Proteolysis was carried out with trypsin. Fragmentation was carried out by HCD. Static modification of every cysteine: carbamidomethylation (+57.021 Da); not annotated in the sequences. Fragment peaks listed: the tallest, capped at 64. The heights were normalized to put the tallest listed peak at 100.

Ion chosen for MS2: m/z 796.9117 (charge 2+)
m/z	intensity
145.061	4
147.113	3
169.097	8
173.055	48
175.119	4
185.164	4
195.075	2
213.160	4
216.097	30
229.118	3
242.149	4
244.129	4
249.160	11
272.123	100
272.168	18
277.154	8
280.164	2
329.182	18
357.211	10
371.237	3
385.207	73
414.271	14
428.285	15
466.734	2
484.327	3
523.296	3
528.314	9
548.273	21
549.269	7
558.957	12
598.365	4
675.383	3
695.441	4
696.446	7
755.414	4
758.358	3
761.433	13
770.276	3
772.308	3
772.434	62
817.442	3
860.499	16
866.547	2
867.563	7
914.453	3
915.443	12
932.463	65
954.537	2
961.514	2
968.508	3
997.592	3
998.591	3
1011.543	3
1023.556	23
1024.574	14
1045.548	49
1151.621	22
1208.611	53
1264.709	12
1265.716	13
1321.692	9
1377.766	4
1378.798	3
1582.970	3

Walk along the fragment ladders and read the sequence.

Charge 2+ and m/z 796.9117 put the neutral mass of the precursor at 1591.809 Da.

y series | from C-terminus | start H2O + H+ (19.018):
y1 147.113: +128.095 = K
y? 414.271: +267.158 = a gap that this step does not resolve
y? 528.314: +114.043 = N
y? 675.383: +147.069 = F
y? 772.434: +97.051 = P
y? 932.463: +160.029 = C(+57.02)
y? 1045.548: +113.085 = L/I
y? 1208.611: +163.063 = Y
y? 1321.692: +113.081 = L/I
What remains between the final y ion and the whole peptide (MH+)? 271.12 = a gap (could be D + R, in either order)

b series, read from the N-terminus, beginning at a proton (1.007):
b? 173.055: +172.048 = a gap (could be D + G, in either order)
b? 272.123: +99.068 = V
b? 385.207: +113.084 = L/I
b? 548.273: +163.066 = Y

Together the steps give <172.048>VLYLCPFN<267.158>K, with each open stretch written as its mass. L = Leu or Ile.

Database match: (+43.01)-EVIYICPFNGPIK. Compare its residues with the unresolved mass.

Gap 172.048 -> (+43.01)-E (172.048)
Gap 267.158 -> GPI (267.158)
Peptide mass: 1591.807 Da (calculated).

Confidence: confident
Peaks accounted for: 147.113 y1 +K, 414.271 y4 +GPI, 528.314 y5 +N, 675.383 y6 +F, 772.434 y7 +P, 932.463 y8 +C, 466.734 y8^2, 1045.548 y9 +I, 1208.611 y10 +Y, 1321.692 y11 +I, 173.055 b1 +(+43.01)-E, 272.123 b2 +V, 385.207 b3 +I, 548.273 b4 +Y, 755.414 y7-NH3, 915.443 y8-NH3, 145.061 a1, 244.129 a2, 357.211 a3, 185.164 internal VI-CO, 213.160 internal VI, 249.160 internal IY-CO, 277.154 internal IY